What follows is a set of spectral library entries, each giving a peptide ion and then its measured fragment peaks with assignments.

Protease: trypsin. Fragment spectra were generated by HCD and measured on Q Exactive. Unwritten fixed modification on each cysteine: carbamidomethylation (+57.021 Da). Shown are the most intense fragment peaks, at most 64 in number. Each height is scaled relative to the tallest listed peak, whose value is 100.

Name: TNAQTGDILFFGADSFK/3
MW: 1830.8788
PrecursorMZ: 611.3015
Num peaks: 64
110.071 3
120.081 100 imm F
129.066 3
129.102 7 y_1-H2O
130.086 4 y_1-NH3
136.076 5
147.113 9 y_1
149.045 3
167.055 10
168.055 3
175.119 3
201.123 3
205.097 4
216.097 8 b_2
221.083 6
233.164 4
239.094 32
241.092 6
267.149 7
274.103 2 int(TGD)
281.050 3
285.009 14
286.008 9
287.006 3
287.135 5 b_3
294.181 8 y_2
295.142 2
299.061 23
301.060 5
303.020 2
332.125 3
345.978 2
355.069 82
356.069 95
357.067 38
373.079 7
374.081 7
375.078 4
381.214 11 y_3
391.159 4 int(FGAD)
398.171 2 b_4-NH3
415.036 5
415.193 4 b_4
416.034 10
418.995 4
419.994 9
420.991 5
460.178 2
473.199 2
490.050 2
496.240 6 y_4
567.275 5 y_5
606.285 3 y_6-H2O
624.297 36 y_6
670.275 2 b_7-H2O
671.261 3 b_7-NH3
688.291 10 b_7
771.365 28 y_7
783.358 5 b_8-H2O
784.350 7 b_8-NH3
801.369 6 b_8
914.456 3 b_9
918.433 21 y_8
1031.512 3 y_9
Certainty: high, 99%

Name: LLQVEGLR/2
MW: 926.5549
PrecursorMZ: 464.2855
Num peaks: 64
110.072 2
120.081 9
129.102 6
130.065 2
130.086 2
131.118 3
136.076 5
143.118 4
147.113 4
149.045 5
158.093 3 y_1-NH3
159.092 2
167.055 12
168.056 2
169.052 3
171.112 6
173.128 3
175.087 2
175.119 12 y_1
183.112 7
199.180 18 a_2
200.139 4
201.123 3
204.134 3
223.063 12
225.042 5
227.175 6 b_2
242.148 6
265.155 3
277.016 3
282.180 3
295.026 4
301.186 21
338.182 4
341.017 2
342.193 9 y_6-H2O++
343.016 8
344.994 3
345.224 10 y_3
351.202 2 y_6++
355.233 3 b_3
359.027 25
361.025 100
362.024 10
402.233 5
428.159 8
429.089 5
431.086 23
432.235 3
439.229 2
452.719 2
474.266 9 y_4
515.314 2
573.335 14 y_5
586.292 2
626.346 3
640.814 5
643.377 3
683.377 5 y_6-H2O
684.371 8 y_6-NH3
701.392 23 y_6
813.477 4
814.477 4 y_7
904.436 3
Certainty: high, 99%

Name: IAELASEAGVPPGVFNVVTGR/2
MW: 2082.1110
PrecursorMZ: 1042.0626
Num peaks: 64
120.081 1 imm F
147.113 1
157.133 1 a_2
175.119 1 y_1
185.128 4 b_2
201.087 2 int(AE)
207.540 2
207.562 2
232.139 1 y_2
288.118 1 int(ASE)
301.905 2
314.170 10 b_3
327.128 1
333.186 3 y_3
341.146 1
357.214 1 int(VVTG)
359.156 1 int(ASEA)
383.193 3
385.210 7 int(AELA)
401.206 2
426.198 1
427.257 2 b_4
432.257 2 y_4
454.225 2
472.240 3
496.273 3
498.289 2 b_5
512.235 4
515.244 2
523.290 1 y_10++
529.261 2
531.323 2 y_5
541.298 2
552.335 1
571.817 5 y_11++
583.269 4
601.281 3
610.326 2
628.322 2
640.290 2
672.314 3
678.342 2
696.352 2 b_7-H2O
711.344 2
714.368 2 b_7
729.343 2
739.367 2
785.401 2 b_8
792.433 2 y_7
810.419 2
824.408 3 b_9-H2O
828.404 1
842.419 5 b_9
923.473 1 b_10-H2O
948.508 2 y_9
1045.573 3 y_10
1124.609 3 y_11-H2O
1125.606 7 y_11-NH3
1142.629 100 y_11
1241.685 4 y_12
1298.720 12 y_13
1369.757 6 y_14
1498.795 2 y_15
1585.816 3 y_16
Certainty: high, 99%

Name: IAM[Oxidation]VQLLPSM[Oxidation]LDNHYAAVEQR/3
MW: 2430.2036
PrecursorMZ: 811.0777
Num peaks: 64
110.071 5 imm H
120.048 6
129.102 13
130.087 5
138.055 6
147.113 14
155.081 9
175.119 16 y_1
185.092 8
185.128 10 b_2
219.079 7
219.115 6
228.134 9
249.090 20
257.069 6
259.074 7
260.196 14
277.085 13
302.116 49
303.177 12 y_2
332.164 21 b_3
339.129 5
341.218 8 int(VQL)
373.280 10
375.171 6 int(M[Oxidation]VQ)
393.224 15
431.160 5
432.221 6 y_3
523.800 5
528.214 4
531.287 6 y_4
559.289 5 b_5
578.194 12
597.315 11
602.322 7 y_5
642.353 26
673.362 9 y_6
674.352 83
730.380 11
748.390 6
775.853 5
780.393 7
783.368 8
787.388 5
791.883 28 y_14-CH4SO++
794.386 10
803.379 9
815.373 6 y_14-NH3++
820.493 8
823.883 35 y_14++
836.424 12 y_7
848.432 7
880.425 9 y_15++
973.483 7 y_8
975.419 7
1046.587 100
1087.526 8 y_9
1088.510 7
1202.556 4 y_10
1250.645 7
1283.702 15
1347.707 16
1582.752 5 y_14-CH4SO
1646.738 5
Certainty: high, 99%